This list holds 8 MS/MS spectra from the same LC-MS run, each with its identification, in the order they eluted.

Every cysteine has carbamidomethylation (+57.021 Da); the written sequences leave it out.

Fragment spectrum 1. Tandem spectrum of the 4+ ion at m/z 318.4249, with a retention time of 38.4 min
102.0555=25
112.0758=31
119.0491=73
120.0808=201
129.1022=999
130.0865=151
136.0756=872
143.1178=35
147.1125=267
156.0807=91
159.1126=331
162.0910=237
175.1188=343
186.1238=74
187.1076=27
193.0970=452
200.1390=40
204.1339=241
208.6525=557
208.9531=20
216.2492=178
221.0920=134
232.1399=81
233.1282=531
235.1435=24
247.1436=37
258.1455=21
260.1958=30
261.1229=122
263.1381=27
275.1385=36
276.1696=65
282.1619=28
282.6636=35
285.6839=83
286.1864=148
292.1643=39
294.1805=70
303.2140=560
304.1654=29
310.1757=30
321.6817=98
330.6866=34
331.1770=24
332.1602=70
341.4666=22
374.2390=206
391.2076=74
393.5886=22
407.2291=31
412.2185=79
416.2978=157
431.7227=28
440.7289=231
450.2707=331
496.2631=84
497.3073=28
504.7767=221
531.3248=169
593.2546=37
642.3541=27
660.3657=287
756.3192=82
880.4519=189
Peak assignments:
- E immonium, 102.0555
- Y immonium, 136.0756
- y1+, 175.1188
- int KG, 186.1238
- int GY-CO, 193.0970
- y3-NH3++, 200.1390
- y3++, 208.6525
- int GY, 221.0920
- a2+, 235.1435
- b2+, 263.1381
- y2-NH3+, 286.1864
- int YK, 292.1643
- y2+, 303.2140
- y5-H2O++, 321.6817
- y5++, 330.6866
- y9+++, 391.2076
- y6++, 412.2185
- y3+, 416.2978
- y7-H2O++, 431.7227
- y7++, 440.7289
- y8-NH3++, 496.2631
- y8++, 504.7767
- y4+, 531.3248
- y5-H2O+, 642.3541
- y5+, 660.3657
- y7+, 880.4519
Peptide: VYKGYEDIKR [secure]
Mods: none
Elemental formula: C58H91N15O17
Explained intensity: 50%

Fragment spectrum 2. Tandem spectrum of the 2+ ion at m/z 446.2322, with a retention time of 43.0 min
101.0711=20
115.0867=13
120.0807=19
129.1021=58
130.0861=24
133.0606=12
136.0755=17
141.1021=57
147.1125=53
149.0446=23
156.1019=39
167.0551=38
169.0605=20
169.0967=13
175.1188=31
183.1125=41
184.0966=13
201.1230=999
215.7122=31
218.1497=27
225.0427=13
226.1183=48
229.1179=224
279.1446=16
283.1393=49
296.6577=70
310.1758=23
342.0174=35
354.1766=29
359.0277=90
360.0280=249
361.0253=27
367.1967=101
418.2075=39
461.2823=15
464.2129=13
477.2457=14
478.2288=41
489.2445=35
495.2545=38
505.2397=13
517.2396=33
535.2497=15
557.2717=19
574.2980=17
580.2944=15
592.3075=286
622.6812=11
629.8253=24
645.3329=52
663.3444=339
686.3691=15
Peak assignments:
- Q immonium, 101.0711
- y1-H2O+, 129.1021
- y1-NH3+, 130.0861
- Y immonium, 136.0755
- int AP-CO, 141.1021
- y1+, 147.1125
- int AP, 169.0967
- a2+, 201.1230
- int PQ, 226.1183
- b2+, 229.1179
- int PQG, 283.1393
- y5++, 296.6577
- y2+, 310.1758
- int APQG, 354.1766
- y3+, 367.1967
- y4-H2O+, 477.2457
- y4-NH3+, 478.2288
- y4+, 495.2545
- y5+, 592.3075
- y6+, 663.3444
Peptide: DIAPQGYK [secure]
Mods: none
Elemental formula: C40H62N10O13
Explained intensity: 70%

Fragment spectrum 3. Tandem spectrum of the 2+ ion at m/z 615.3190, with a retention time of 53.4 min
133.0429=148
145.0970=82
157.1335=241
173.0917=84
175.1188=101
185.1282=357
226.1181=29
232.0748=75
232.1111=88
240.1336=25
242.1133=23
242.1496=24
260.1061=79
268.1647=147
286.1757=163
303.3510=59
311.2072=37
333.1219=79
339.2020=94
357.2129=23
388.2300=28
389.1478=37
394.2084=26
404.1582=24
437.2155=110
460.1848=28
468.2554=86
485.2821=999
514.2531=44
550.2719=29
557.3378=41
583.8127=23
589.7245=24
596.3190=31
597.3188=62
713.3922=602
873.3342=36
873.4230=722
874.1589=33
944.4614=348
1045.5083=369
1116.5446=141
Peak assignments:
- C(cam) immonium, 133.0429
- int AT-CO, 145.0970
- a2+, 157.1335
- int AT, 173.0917
- y1+, 175.1188
- b2+, 185.1282
- int AC, 232.0748
- int CV-CO, 232.1111
- int CV, 260.1061
- b3-H2O+, 268.1647
- b3+, 286.1757
- int TAC, 333.1219
- b4-H2O+, 339.2020
- b4+, 357.2129
- y4+, 388.2300
- int CVE, 389.1478
- int ATAC, 404.1582
- y8++, 437.2155
- int ACVE, 460.1848
- y5-NH3+, 468.2554
- y5+, 485.2821
- y10-H2O++, 514.2531
- y6-H2O+, 596.3190
- y7+, 713.3922
- y8+, 873.4230
- y9+, 944.4614
- y10+, 1045.5083
- y11+, 1116.5446
Peptide: IATACVEPGGVR [secure]
Mods: only the fixed ones
Elemental formula: C51H88N16O17S
Explained intensity: 92%

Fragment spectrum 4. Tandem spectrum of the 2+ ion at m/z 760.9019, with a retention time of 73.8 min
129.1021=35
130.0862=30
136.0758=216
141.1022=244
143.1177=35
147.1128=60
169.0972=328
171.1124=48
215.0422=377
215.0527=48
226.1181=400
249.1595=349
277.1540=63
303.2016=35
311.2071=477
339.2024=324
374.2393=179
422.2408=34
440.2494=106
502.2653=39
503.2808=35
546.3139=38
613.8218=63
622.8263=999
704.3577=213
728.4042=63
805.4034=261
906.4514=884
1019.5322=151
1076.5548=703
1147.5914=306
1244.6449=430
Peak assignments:
- y1-H2O+, 129.1021
- y1-NH3+, 130.0862
- Y immonium, 136.0758
- int PA-CO, 141.1022
- int GI-CO, 143.1177
- y1+, 147.1128
- int PA, 169.0972
- int GI, 171.1124
- int PAG, 226.1181
- a2+, 249.1595
- b2+, 277.1540
- y3+, 303.2016
- int PAGI, 339.2024
- y4+, 374.2393
- int PAGIT, 440.2494
- b5+, 502.2653
- y5+, 503.2808
- y13-H2O++, 613.8218
- y13++, 622.8263
- y7+, 704.3577
- y8+, 805.4034
- y9+, 906.4514
- y10+, 1019.5322
- y11+, 1076.5548
- y12+, 1147.5914
- y13+, 1244.6449
Peptide: LYPAGITTNSEAGVK [secure]
Mods: none
Elemental formula: C67H109N17O23
Explained intensity: 86%

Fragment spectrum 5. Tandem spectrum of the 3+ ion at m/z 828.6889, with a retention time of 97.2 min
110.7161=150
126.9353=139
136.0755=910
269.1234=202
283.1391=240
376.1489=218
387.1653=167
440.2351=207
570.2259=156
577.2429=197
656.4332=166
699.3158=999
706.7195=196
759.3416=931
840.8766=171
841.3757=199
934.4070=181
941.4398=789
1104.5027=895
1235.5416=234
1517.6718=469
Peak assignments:
- Y immonium, 136.0755
- b3+, 269.1234
- int PAN, 283.1391
- int PYD, 376.1489
- y3+, 440.2351
- int PANMY, 577.2429
- y6+, 699.3158
- y13++, 759.3416
- y14++, 840.8766
- y14++ isotope, 841.3757
- y8+, 941.4398
- y9+, 1104.5027
- y10+, 1235.5416
- y13+, 1517.6718
Peptide: NGPYDAGEYPANMYLEGSDQHR [probable]
Mods: none
Elemental formula: C106H150N30O38S
Explained intensity: 85%

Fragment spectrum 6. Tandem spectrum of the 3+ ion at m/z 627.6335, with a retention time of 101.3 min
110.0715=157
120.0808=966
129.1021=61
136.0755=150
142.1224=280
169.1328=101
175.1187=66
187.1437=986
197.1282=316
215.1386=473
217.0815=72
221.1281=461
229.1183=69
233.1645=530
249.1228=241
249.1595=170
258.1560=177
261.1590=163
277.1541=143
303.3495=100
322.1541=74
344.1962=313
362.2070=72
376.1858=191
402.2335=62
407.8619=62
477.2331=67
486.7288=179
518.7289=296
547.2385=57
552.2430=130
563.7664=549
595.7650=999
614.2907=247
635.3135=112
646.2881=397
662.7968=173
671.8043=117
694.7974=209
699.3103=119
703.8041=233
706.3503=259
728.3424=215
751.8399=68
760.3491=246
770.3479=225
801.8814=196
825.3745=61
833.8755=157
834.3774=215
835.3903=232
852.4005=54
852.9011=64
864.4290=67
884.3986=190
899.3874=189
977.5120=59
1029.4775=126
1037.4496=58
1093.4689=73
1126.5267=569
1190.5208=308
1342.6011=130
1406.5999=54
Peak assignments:
- H immonium, 110.0715
- F immonium, 120.0808
- y1+, 175.1187
- a2+, 187.1437
- b2-H2O+, 197.1282
- b2+, 215.1386
- int DT, 217.0815
- int TF-CO, 221.1281
- int ID, 229.1183
- int FI-CO, 233.1645
- int TF, 249.1228
- y2-CH4SO+, 258.1560
- int FI, 261.1590
- y2+, 322.1541
- b3-H2O+, 344.1962
- b3+, 362.2070
- int FID, 376.1858
- int TFID, 477.2331
- y8-CH4SO++, 486.7288
- y8++, 518.7289
- y9++, 547.2385
- y4+, 552.2430
- y10-CH4SO++, 563.7664
- y10++, 595.7650
- y11-CH4SO++, 614.2907
- y5-CH4SO+, 635.3135
- y11++, 646.2881
- y12-CH4SO++, 671.8043
- y12-H2O++, 694.7974
- y5+, 699.3103
- y12++, 703.8041
- y6-CH4SO+, 706.3503
- y13-CH4SO++, 728.3424
- y13++, 760.3491
- y6+, 770.3479
- y14-CH4SO++, 801.8814
- y14++, 833.8755
- y14++ isotope, 834.3774
- y7-CH4SO+, 835.3903
- y15-CH4SO++, 852.4005
- y15-CH4SO++ isotope, 852.9011
- y15++, 884.3986
- y7+, 899.3874
- y9-CH4SO+, 1029.4775
- y9+, 1093.4689
- y10-CH4SO+, 1126.5267
- y10+, 1190.5208
- y12-CH4SO+, 1342.6011
- y12+, 1406.5999
Peptide: ITFIDTPGHEAFTEM[Oxidation]R [secure]
Mods: oxidation on M15
Elemental formula: C83H125N21O27S
Explained intensity: 89%

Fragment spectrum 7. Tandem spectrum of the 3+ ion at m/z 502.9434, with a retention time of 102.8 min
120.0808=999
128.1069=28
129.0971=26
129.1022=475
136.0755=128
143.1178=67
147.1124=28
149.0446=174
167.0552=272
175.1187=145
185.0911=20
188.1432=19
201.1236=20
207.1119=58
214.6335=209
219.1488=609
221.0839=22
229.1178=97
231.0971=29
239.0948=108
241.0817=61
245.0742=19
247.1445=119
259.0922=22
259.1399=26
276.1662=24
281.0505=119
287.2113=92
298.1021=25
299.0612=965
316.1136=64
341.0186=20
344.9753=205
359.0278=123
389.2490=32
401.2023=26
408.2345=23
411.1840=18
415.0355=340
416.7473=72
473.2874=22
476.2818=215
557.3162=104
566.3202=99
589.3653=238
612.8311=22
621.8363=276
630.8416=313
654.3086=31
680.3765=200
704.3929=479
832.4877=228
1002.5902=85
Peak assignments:
- F immonium, 120.0808
- y1+, 175.1187
- int LS, 201.1236
- a2+, 219.1488
- int VE, 229.1178
- int EE-CO, 231.0971
- int EE-H2O, 241.0817
- b2+, 247.1445
- int EE, 259.0922
- y2-NH3+, 259.1399
- y2+, 276.1662
- int EEG-H2O, 298.1021
- int EEG, 316.1136
- y3+, 389.2490
- y7-NH3++, 408.2345
- y7++, 416.7473
- y8++, 473.2874
- y4+, 476.2818
- y10-H2O++, 557.3162
- y10++, 566.3202
- y5+, 589.3653
- y11-H2O++, 621.8363
- y11++, 630.8416
- y12++, 680.3765
- y6+, 704.3929
- y7+, 832.4877
- y9+, 1002.5902
Peptide: FVEEGLKDLSITR [secure]
Mods: none
Elemental formula: C67H111N17O22
Explained intensity: 56%

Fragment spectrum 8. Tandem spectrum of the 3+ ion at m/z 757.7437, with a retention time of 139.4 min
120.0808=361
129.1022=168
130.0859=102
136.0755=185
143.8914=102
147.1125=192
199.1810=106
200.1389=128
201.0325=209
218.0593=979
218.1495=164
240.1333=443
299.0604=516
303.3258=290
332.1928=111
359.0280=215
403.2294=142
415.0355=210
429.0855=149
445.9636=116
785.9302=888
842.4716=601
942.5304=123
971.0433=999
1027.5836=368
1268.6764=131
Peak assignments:
- y1-H2O+, 129.1022
- y1-NH3+, 130.0859
- Y immonium, 136.0755
- y1+, 147.1125
- y2-H2O+, 200.1389
- b2+, 218.0593
- y2+, 218.1495
- y3+, 332.1928
- y4+, 403.2294
- y14++, 785.9302
- y15++, 842.4716
- y17++, 942.5304
- y18++, 971.0433
- y19++, 1027.5836
Peptide: GCIGSILPYRPLIDDVVANAK [probable]
Mods: only the fixed ones
Elemental formula: C101H167N27O30S
Explained intensity: 64%

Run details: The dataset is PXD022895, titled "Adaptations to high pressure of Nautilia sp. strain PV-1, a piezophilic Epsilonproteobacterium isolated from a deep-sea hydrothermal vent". The sample was prepared from Nautilia sp. PV-1. The study examines how hydrostatic pressure affects protein expression in a piezophilic, thermophilic, chemolithoautotrophic deep-sea vent bacterium. Cells were grown in a high-pressure continuous culture at high pressure (20 MPa) and low pressure, and in low-pressure batch culture, and compared by label-free spectral-counting proteomics with two biological and two technical replicates. Cells lysed in Laemmli buffer with sonication and urea, SDS-PAGE gel bands trypsin-digested, peptides desalted on a precolumn and separated on a 75 µm nano column; label-free spectral counting on Q Exactive HF with nanoelectrospray. Experimental condition: strain: PV-1; material: cells; genome: NZ_CP026530. Protease: trypsin. Instrument for these spectra: Q Exactive HF.